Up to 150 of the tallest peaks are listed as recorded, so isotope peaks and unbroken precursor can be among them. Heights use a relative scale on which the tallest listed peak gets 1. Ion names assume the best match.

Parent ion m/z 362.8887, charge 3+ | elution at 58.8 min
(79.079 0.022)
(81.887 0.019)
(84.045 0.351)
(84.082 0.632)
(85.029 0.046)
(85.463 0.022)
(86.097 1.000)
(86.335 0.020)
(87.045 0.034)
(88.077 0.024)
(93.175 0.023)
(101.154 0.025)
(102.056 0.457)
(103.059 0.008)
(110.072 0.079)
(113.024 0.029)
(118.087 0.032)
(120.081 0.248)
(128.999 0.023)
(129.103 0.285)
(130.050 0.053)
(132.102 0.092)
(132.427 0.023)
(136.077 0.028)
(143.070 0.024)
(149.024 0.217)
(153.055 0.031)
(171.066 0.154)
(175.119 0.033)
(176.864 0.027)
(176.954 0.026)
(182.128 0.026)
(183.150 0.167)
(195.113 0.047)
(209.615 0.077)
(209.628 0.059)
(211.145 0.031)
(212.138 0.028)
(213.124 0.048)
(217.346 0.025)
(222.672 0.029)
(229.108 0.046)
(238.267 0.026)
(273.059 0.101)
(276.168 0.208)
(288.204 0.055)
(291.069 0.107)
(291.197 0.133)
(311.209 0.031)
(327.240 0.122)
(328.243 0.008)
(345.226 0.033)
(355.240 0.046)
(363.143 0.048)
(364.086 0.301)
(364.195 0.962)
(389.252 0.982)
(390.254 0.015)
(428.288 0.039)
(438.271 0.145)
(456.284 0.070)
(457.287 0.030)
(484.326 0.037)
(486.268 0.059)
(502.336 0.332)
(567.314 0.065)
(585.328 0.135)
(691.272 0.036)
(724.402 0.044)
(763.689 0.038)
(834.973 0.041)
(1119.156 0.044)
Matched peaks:
ion	m/z
Imm-L/I	86.097
y3	389.252
Imm-K-17	84.082
Imm-E	102.056
Imm-E-18	84.045
y4	502.336
b4-18	438.271
b5	585.328
b3	327.240
y1	132.102
b4	456.284
b5-18	567.314
y2	288.204
a4	428.288
y4-18	484.326
b2-17	211.145
b4 13C	457.287
y3 13C	390.254
b3 13C	328.243
Imm-E 13C	103.059
Top candidate: KVVEELTRI
Probability: 0.99
Next best: nothing close
PTMs: none; Precursor mass error: -0.2 ppm; Protein match: DNA damage-binding protein 1 (DDB1, Q16531); Position in protein: 1131-1139; Organism: Homo sapiens; Measured neutral mass: 1085.644 Da; Residues the ladder does not order: K1-V3

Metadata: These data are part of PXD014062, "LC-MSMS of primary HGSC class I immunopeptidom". Sample source (organism): Homo sapiens. Sample conditions: material: ovarian tumor tissue; clinical group: high-grade serous ovarian carcinoma; extract: MHC class I immunoprecipitated peptides (W6/32). Proteolytic digestion was not part of the sample preparation. The instrument in this experiment was Q Exactive HF.